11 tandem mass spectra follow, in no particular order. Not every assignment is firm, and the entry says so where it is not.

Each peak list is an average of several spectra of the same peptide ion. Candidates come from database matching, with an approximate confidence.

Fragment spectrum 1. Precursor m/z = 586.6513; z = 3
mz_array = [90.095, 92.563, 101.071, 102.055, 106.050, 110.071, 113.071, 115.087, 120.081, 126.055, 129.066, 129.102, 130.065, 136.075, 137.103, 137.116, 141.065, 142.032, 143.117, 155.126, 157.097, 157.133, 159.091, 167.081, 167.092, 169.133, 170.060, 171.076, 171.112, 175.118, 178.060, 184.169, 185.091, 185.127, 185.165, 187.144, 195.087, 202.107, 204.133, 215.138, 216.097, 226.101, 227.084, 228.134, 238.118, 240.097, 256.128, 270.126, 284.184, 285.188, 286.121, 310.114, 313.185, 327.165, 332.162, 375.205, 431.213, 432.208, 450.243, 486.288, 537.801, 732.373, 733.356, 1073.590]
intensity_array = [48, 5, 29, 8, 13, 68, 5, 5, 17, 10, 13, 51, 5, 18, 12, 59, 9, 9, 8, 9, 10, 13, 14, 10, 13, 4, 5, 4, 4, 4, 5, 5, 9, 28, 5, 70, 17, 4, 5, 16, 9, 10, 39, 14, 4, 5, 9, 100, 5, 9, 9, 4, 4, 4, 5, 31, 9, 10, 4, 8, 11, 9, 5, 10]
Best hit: GASQN(deam)IIPSSTGAAKAVGK (60%); alternatively anything else (40%)
Peak annotations: 101.071 [a2]; 129.066 [b2]; 129.102 [y1-H2O]; 204.133 [y2]; 216.097 [b3]; 285.188 [y3-H2O]; 1073.590 [y12]

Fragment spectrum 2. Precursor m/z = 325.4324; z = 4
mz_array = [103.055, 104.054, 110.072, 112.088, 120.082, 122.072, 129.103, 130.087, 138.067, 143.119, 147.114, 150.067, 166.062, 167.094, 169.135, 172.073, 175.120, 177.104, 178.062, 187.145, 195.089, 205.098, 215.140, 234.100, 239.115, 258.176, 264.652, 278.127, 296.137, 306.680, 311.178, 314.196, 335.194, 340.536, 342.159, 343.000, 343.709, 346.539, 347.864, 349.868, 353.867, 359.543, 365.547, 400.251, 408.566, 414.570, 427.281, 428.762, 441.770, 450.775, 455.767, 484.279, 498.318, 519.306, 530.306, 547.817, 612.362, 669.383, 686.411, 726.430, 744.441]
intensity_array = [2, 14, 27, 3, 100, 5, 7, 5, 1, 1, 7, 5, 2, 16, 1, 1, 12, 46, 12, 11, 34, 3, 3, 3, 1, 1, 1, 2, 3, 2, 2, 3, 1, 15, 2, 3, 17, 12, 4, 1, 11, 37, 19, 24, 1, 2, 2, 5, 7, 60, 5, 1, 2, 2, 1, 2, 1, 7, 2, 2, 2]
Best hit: GFGHTLGNALRR (99%)
Modifications: none | Formula: C56H91N21O15 | Calculated monoisotopic mass: 1297.7004 Da
Peak annotations: 110.072 [immonium H]; 112.088 [immonium R-NH3]; 120.082 [immonium F]; 167.094 [int(GH-CO)]; 172.073 [int(GN)]; 175.120 [y1]; 177.104 [a2]; 187.145 [int(TL-CO)]; 195.089 [int(GH)]; 205.098 [b2]; 215.140 [int(TL)]; 239.115 [int(HT)]; 258.176 [y4++]; 278.127 [int(GHT-H2O)]; 296.137 [int(GHT)]; 311.178 [y11++++]; 314.196 [y2-NH3]; 335.194 [y6-NH3++]; 342.159 [int(FGH)]; 343.709 [y6++]; 346.539 [y9+++]; 365.547 [y10+++]; 400.251 [y7++]; 414.570 [y11+++]; 427.281 [y3-NH3]; 441.770 [y8-H2O++]; 450.775 [y8++]; 498.318 [y4-NH3]; 519.306 [y9++]; 547.817 [y10++]; 612.362 [y5-NH3]; 669.383 [y6-NH3]; 686.411 [y6]

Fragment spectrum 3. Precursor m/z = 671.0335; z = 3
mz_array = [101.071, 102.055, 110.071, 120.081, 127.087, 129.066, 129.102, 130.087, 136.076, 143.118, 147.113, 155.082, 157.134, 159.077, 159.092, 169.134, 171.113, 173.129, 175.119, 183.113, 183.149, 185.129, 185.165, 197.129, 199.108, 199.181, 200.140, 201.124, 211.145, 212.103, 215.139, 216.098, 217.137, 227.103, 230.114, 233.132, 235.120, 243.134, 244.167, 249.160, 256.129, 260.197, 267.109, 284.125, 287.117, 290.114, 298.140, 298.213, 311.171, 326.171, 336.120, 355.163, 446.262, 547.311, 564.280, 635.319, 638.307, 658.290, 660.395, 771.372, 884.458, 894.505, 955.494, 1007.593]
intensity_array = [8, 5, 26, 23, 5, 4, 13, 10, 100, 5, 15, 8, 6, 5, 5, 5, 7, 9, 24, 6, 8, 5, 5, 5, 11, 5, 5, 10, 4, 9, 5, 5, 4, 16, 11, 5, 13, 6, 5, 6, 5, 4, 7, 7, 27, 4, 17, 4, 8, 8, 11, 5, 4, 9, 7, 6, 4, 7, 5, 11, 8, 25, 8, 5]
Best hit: GDYLGATVQVIPHITN(deam)AIK (90%)
Modifications: deamidation on N16 | Formula: C91H147N23O28 | Calculated monoisotopic mass: 2010.0786 Da
Peak annotations: 101.071 [immonium Q]; 110.071 [immonium H]; 129.102 [y1-H2O]; 130.087 [y1-NH3]; 136.076 [immonium Y]; 147.113 [y1]; 212.103 [int(GAT-H2O)]; 230.114 [int(GAT)]; 260.197 [y2]; 336.120 [b3]; 446.262 [y4]; 547.311 [y5]; 564.280 [int(PHITN(deam))]; 635.319 [int(PHITN(deam)A)]; 660.395 [y6]; 894.505 [y8]; 1007.593 [y9]

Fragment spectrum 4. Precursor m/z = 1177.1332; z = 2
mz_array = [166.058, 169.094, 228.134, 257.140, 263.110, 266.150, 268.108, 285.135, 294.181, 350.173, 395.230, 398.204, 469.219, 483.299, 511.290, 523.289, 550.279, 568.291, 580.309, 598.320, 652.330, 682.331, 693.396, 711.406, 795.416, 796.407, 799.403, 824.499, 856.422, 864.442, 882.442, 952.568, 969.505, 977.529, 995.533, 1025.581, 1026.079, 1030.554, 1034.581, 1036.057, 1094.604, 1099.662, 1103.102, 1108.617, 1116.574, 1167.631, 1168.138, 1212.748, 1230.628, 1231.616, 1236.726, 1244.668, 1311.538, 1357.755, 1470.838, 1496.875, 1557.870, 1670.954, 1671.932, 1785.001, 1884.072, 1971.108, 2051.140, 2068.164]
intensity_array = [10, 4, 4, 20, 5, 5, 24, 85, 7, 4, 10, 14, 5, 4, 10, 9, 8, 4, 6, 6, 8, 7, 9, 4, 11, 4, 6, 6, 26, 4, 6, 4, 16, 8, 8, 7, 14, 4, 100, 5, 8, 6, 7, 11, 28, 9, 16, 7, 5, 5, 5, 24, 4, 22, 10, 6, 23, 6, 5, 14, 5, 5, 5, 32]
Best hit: FHPSVN(deam)LSILKFLGFEQTFK (99%)
Modifications: deamidation on N6 | Formula: C114H169N25O29 | Calculated monoisotopic mass: 2352.2518 Da
Peak annotations: 257.140 [a2]; 285.135 [b2]; 294.181 [y2]; 395.230 [y3]; 469.219 [b4]; 523.289 [y4]; 550.279 [b5-H2O]; 568.291 [b5]; 652.330 [y5]; 796.407 [b7]; 799.403 [y6]; 856.422 [y7]; 969.505 [y8]; 1030.554 [b18++]; 1094.604 [y19-H2O++]; 1116.574 [y9]; 1168.138 [parent-H2O++]; 1244.668 [y10]; 1357.755 [y11]; 1470.838 [y12]; 1557.870 [y13]; 1670.954 [y14]; 1671.932 [y14 M+1]; 2051.140 [y18-H2O]

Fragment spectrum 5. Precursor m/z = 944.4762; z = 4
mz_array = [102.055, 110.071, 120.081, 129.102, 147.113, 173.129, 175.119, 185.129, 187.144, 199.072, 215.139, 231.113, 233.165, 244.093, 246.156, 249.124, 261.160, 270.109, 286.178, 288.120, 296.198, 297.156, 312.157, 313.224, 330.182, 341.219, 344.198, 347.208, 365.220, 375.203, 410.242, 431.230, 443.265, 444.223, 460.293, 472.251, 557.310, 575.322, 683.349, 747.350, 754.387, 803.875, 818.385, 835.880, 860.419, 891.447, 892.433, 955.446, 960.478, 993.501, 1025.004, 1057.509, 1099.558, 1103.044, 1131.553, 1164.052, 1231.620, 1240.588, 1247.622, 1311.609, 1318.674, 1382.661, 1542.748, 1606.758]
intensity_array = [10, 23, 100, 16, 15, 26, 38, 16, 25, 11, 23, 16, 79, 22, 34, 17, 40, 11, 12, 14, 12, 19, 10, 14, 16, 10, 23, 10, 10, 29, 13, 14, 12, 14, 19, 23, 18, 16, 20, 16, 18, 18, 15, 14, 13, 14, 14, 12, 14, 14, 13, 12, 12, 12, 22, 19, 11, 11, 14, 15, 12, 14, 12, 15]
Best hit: FLGGLSLFTLAESLGGVESLISHAATM(ox)THAGM(ox)APEAR (90%)
Modifications: oxidation on M27 and oxidation on M32 | Formula: C165H264N44O53S2 | Calculated monoisotopic mass: 3773.8757 Da
Peak annotations: 102.055 [immonium E]; 110.071 [immonium H]; 120.081 [immonium F]; 175.119 [y1]; 185.129 [int(LA)]; 187.144 [int(TL-CO)]; 215.139 [int(TL)]; 231.113 [int(FT-H2O)]; 233.165 [a2]; 246.156 [y2]; 249.124 [int(FT)]; 261.160 [b2]; 270.109 [int(AES-H2O)]; 286.178 [int(TLA)]; 288.120 [int(AES)]; 341.219 [int(LGGL)]; 347.208 [a4]; 375.203 [b4]; 472.251 [y4]; 557.310 [b6-H2O]; 575.322 [b6]; 683.349 [y7-CH4SO]; 747.350 [y7]; 754.387 [y8-CH4SO]; 803.875 [y16-CH4SO++]; 818.385 [y8]; 835.880 [y16++]; 891.447 [y9-CH4SO]; 955.446 [y9]; 1240.588 [y12-CH4SO]; 1311.609 [y13-CH4SO]; 1382.661 [y14-CH4SO]; 1606.758 [y16-CH4SO]

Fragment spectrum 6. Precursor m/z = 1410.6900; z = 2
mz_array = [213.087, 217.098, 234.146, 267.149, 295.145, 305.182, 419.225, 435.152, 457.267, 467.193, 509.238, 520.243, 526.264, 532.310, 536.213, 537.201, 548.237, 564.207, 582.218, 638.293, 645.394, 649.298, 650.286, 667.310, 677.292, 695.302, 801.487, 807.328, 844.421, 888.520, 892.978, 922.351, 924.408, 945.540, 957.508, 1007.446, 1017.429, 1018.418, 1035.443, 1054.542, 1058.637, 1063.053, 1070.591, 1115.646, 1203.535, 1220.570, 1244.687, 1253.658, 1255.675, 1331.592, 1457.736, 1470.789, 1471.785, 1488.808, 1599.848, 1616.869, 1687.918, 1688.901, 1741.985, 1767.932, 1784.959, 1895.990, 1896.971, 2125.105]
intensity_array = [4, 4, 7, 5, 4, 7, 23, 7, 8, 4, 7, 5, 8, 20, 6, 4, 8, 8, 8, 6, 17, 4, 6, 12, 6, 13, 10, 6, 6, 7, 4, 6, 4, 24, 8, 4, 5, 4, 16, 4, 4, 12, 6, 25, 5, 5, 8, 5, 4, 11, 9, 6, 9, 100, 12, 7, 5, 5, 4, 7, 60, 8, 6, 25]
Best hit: FFGDDLPDQ(deam)PAQPFEGLGSGVIINASK (80%); alternatively FFGDDLPDQPAQ(deam)PFEGLGSGVIINASK (15%)
Peak annotations (first sequence): 213.087 [int(PD)]; 234.146 [y2]; 267.149 [a2]; 295.145 [b2]; 305.182 [y3]; 419.225 [y4]; 435.152 [int(FGDD)]; 467.193 [b4]; 532.310 [y5]; 564.207 [b5-H2O]; 582.218 [b5]; 645.394 [y6]; 667.310 [a6]; 677.292 [b6-H2O]; 695.302 [b6]; 801.487 [y8]; 888.520 [y9]; 892.978 [y18++]; 945.540 [y10]; 957.508 [y19++]; 1018.418 [b9-H2O]; 1054.542 [y21-H2O++]; 1115.646 [y12]; 1244.687 [y13]; 1470.789 [y15-H2O]; 1471.785 [y15-NH3]; 1488.808 [y15]; 1599.848 [y16-NH3]; 1616.869 [y16]; 1687.918 [y17]; 1688.901 [y17 M+1]; 1767.932 [y18-NH3]; 1784.959 [y18]; 1895.990 [y19-H2O]; 1896.971 [y19-NH3]

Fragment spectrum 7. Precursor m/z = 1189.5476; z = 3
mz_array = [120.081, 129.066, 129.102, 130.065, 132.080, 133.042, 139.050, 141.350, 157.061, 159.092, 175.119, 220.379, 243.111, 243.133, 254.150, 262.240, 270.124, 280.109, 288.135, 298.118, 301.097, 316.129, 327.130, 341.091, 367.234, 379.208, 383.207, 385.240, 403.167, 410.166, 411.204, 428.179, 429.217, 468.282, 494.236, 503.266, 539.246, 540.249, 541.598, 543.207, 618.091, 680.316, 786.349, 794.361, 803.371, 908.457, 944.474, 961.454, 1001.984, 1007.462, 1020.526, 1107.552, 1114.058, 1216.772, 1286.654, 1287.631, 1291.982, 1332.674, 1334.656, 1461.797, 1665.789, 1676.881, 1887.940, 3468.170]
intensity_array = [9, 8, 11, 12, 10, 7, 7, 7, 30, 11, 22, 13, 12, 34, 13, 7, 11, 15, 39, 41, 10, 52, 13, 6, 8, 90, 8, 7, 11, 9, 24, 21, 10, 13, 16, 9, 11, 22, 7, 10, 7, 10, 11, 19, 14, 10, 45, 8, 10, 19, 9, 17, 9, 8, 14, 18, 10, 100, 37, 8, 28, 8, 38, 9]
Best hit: EWLEC(cam)SAGQFN(deam)QIDPDNTKPQSLINWDGFR (90%)
Modifications: carbamidomethylation on C5 and deamidation on N11 | Formula: C157H228N42O52S | Calculated monoisotopic mass: 3565.6208 Da
Peak annotations: 120.081 [immonium F]; 129.066 [int(AG)]; 133.042 [immonium C(cam)]; 159.092 [immonium W]; 175.119 [y1]; 243.133 [int(LE)]; 288.135 [a2]; 298.118 [b2-H2O]; 316.129 [b2]; 327.130 [int(PDN)]; 379.208 [y3]; 403.167 [int(LEC(cam))]; 411.204 [b3-H2O]; 428.179 [int(PDNT)]; 429.217 [b3]; 494.236 [y4]; 540.249 [b4-H2O]; 680.316 [y5]; 794.361 [y6]; 944.474 [y16++]; 1001.984 [y17++]; 1020.526 [y8]; 1107.552 [y9]; 1332.674 [y11]; 1887.940 [y16]

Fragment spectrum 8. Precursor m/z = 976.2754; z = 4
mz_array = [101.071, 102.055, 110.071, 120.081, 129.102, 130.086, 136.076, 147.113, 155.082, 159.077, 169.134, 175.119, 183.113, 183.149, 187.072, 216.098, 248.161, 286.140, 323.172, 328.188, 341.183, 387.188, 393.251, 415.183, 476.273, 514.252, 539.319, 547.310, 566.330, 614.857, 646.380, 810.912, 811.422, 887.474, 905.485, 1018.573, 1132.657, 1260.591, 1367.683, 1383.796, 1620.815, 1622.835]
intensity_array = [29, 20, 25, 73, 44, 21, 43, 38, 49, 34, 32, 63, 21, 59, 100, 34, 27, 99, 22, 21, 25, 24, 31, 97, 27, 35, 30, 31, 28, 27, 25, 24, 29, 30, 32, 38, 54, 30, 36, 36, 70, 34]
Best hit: GEVEVPVIGGHSGVTILPLLSQVPGVSFTEQEVADLTK (90%)
Modifications: none | Formula: C175H285N43O57 | Calculated monoisotopic mass: 3901.0724 Da
Peak annotations: 101.071 [immonium Q]; 102.055 [immonium E]; 110.071 [immonium H]; 120.081 [immonium F]; 129.102 [y1-H2O]; 130.086 [y1-NH3]; 147.113 [y1]; 155.082 [int(PG)]; 159.077 [a2]; 187.072 [b2]; 216.098 [int(SQ)]; 248.161 [y2]; 286.140 [b3]; 328.188 [int(VEV)]; 341.183 [int(PGVS)]; 387.188 [a4]; 415.183 [b4]; 476.273 [y4]; 514.252 [b5]; 539.319 [int(PLLSQ)]; 547.310 [y5]; 646.380 [y6]; 810.912 [y15++]; 811.422 [y15++ M+1]; 1367.683 [y12]; 1620.815 [y15]

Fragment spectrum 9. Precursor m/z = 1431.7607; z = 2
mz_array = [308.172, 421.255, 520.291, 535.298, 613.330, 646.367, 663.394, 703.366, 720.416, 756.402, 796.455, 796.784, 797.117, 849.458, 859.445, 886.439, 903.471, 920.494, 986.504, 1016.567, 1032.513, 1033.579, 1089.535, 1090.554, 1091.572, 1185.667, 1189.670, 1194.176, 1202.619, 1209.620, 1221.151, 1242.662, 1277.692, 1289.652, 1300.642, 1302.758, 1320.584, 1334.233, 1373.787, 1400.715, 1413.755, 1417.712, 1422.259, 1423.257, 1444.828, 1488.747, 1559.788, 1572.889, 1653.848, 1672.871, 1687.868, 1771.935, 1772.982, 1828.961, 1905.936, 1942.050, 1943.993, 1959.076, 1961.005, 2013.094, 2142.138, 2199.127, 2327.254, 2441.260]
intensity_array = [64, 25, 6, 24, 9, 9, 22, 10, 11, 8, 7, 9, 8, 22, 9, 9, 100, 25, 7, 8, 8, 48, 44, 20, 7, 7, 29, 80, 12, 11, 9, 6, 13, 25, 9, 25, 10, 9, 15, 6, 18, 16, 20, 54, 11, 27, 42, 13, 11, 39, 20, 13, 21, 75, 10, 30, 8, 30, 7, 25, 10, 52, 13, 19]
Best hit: GHIIN(deam)KGEAIGVIAAQSIGEPGTQLTMR (95%)
Modifications: deamidation on N5 | Formula: C123H208N36O40S | Calculated monoisotopic mass: 2861.5069 Da
Peak annotations: 308.172 [b3]; 421.255 [b4]; 520.291 [y4]; 646.367 [b6-H2O]; 903.471 [y8]; 1032.513 [y9]; 1089.535 [y10]; 1090.554 [y10 M+1]; 1091.572 [y10 M+2]; 1202.619 [y11]; 1289.652 [y12]; 1417.712 [y13]; 1423.257 [parent-NH3++]; 1488.747 [y14]; 1559.788 [y15]; 1672.871 [y16]; 1771.935 [y17]; 1828.961 [y18]; 1942.050 [y19]; 2013.094 [y20]; 2142.138 [y21]; 2199.127 [y22]; 2327.254 [y23]

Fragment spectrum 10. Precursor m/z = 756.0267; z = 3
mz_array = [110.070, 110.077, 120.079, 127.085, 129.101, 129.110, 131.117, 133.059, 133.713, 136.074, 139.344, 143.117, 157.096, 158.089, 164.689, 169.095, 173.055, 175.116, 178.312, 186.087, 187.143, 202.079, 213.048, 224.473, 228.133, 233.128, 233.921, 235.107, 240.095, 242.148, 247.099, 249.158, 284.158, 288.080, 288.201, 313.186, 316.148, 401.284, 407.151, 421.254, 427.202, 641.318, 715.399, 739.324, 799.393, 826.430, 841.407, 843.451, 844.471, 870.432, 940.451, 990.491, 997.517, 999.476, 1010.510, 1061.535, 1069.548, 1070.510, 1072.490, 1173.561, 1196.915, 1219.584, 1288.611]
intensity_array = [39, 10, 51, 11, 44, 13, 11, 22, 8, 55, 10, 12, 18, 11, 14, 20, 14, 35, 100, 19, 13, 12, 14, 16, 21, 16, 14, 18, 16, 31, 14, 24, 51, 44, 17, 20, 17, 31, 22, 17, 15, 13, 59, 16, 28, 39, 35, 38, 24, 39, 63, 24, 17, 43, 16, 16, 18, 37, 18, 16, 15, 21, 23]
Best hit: GDDFITLN(deam)AEQAM(ox)QGAADILR (90%)
Modifications: deamidation on N8 and oxidation on M13 | Formula: C95H152N26O36S | Calculated monoisotopic mass: 2265.0583 Da
Peak annotations: 120.079 [immonium F]; 129.110 [immonium R]; 158.089 [y1-NH3]; 173.055 [b2]; 175.116 [y1]; 288.080 [b3]; 288.201 [y2]; 401.284 [y3]; 715.399 [y7]; 826.430 [y8-NH3]; 843.451 [y8]; 990.491 [y9]; 1061.535 [y10]

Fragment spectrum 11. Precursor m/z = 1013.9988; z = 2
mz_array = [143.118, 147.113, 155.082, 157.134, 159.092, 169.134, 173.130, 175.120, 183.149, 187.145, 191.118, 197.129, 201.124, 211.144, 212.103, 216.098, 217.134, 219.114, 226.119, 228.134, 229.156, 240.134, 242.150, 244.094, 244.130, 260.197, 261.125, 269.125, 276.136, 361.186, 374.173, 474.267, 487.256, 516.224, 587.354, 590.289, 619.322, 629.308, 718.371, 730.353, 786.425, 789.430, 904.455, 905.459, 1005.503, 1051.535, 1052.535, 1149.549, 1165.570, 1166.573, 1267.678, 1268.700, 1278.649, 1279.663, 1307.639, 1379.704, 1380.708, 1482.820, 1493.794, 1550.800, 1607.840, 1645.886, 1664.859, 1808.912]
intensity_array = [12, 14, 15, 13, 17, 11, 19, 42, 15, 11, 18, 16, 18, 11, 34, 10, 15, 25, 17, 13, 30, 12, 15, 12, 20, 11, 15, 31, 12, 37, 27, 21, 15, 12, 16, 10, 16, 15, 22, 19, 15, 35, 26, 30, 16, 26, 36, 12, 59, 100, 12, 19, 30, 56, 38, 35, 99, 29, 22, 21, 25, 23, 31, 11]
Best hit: FAGSGGGLTIN(deam)FDAMLLGER (99%)
Modifications: deamidation on N11 | Formula: C89H139N23O29S | Calculated monoisotopic mass: 2025.9830 Da
Peak annotations: 175.120 [y1]; 191.118 [a2]; 216.098 [int(AGS)]; 219.114 [b2]; 228.134 [int(GGL)]; 276.136 [b3]; 361.186 [y3]; 474.267 [y4]; 516.224 [b7-H2O]; 587.354 [y5]; 629.308 [b8-H2O]; 718.371 [y6]; 730.353 [b9-H2O]; 789.430 [y7]; 904.455 [y8]; 1005.503 [parent-NH3++]; 1051.535 [y9]; 1149.549 [y10-NH3]; 1166.573 [y10]; 1279.663 [y11]; 1380.708 [y12]; 1493.794 [y13]; 1550.800 [y14]; 1607.840 [y15]; 1664.859 [y16]; 1808.912 [y18]

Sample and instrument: Origin (species): Escherichia coli. The fragments were produced by HCD.